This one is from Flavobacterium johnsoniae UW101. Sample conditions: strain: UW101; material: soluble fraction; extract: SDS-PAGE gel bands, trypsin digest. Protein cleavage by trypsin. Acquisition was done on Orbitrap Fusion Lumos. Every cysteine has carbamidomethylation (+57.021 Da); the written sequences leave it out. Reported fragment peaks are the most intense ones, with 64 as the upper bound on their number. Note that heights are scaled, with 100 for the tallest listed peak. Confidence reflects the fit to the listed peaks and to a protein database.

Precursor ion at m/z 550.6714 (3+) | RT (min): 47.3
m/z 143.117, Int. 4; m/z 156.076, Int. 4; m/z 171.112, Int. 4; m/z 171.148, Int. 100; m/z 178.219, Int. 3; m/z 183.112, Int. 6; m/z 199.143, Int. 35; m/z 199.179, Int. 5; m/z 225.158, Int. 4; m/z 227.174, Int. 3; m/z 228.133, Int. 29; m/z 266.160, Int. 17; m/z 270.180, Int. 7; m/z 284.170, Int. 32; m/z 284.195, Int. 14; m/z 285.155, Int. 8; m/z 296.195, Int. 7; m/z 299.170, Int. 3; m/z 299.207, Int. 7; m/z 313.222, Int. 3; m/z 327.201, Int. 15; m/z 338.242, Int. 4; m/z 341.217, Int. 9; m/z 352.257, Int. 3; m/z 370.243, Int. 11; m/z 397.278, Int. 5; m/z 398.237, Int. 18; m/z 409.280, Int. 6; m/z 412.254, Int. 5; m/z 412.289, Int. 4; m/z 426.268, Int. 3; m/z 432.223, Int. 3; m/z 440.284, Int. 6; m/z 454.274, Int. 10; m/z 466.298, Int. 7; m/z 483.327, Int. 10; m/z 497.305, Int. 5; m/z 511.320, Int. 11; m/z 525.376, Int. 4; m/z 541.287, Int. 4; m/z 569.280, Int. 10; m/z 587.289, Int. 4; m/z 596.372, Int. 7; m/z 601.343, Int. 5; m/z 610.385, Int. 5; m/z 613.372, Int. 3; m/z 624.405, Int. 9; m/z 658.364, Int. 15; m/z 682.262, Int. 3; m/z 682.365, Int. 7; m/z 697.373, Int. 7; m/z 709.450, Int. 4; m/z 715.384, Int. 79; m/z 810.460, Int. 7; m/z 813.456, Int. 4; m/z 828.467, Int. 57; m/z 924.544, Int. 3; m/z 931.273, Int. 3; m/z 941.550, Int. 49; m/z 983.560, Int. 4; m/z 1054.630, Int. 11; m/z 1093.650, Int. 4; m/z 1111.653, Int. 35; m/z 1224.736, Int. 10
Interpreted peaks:
143.117: VA-CO internal
171.112: VA internal
171.148: a2
199.143: b2
199.179: IL-CO internal
227.174: IL internal
228.133: VAG internal
266.160: y2-H2O
270.180: b3
284.170: y2
284.195: LGI internal
299.207: a4
327.201: b4
341.217: AGVL internal
397.278: LGIL internal
426.268: b5
454.274: y4
596.372: b7
601.343: y5
658.364: y6
709.450: b8
715.384: y7
828.467: y8
941.550: y9
1054.630: y10
1111.653: y11
1224.736: y12
Assignment: VVAGVLGILLGGFGIHK
Probability correct: 99%
Modifications: none
Mass error: -6.3 ppm
Bonds covered: 13 of 16
Protein: TM2 domain containing protein+B7201 (Fjoh_0837, A5FLQ5)
Protein positions: 22-38
Taxon: Flavobacterium johnsoniae